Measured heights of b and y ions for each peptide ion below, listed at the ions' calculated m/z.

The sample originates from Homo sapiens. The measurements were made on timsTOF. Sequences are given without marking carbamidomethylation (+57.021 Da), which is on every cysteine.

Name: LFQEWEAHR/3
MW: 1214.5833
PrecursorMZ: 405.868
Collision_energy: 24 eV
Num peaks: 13
261.160 39 b2
312.178 51 y2
349.672 89 y5^2
383.215 45 y3
389.218 26 b3
478.223 100 y7^2
512.258 51 y4
518.261 29 b4
551.757 95 y8^2
698.337 25 y5
704.340 40 b5
827.379 49 y6
955.438 31 y7

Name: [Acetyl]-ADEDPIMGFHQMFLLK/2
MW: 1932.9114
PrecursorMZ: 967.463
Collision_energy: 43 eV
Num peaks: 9
260.197 100 y2
473.151 60 b4
520.349 33 y4
570.204 69 b5
683.288 68 b6
871.350 33 b8
1120.597 43 y9
1251.638 31 y10
1461.775 29 y12

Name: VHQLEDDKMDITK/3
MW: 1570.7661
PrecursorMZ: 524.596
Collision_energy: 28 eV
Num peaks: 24
237.135 65 b2
248.160 94 y2
361.245 52 y3
365.193 58 b3
368.207 78 y6^2
425.721 43 y7^2
476.271 42 y4
478.277 52 b4
547.755 80 y9^2
604.297 71 y10^2
606.272 56 b10^2
607.312 73 y5
607.320 55 b5
668.327 100 y11^2
722.347 52 b6
735.407 35 y6
736.856 38 y12^2
837.374 62 b7
850.434 38 y7
965.469 41 b8
1094.503 48 y9
1096.509 29 b9
1207.588 38 y10
1211.536 22 b10

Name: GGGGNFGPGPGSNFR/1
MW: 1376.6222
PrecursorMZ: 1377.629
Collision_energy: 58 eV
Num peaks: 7
490.204 81 b6
523.262 99 y4
677.337 76 y6
831.411 100 y8
888.432 79 y9
1203.518 58 b14
1320.608 49 y14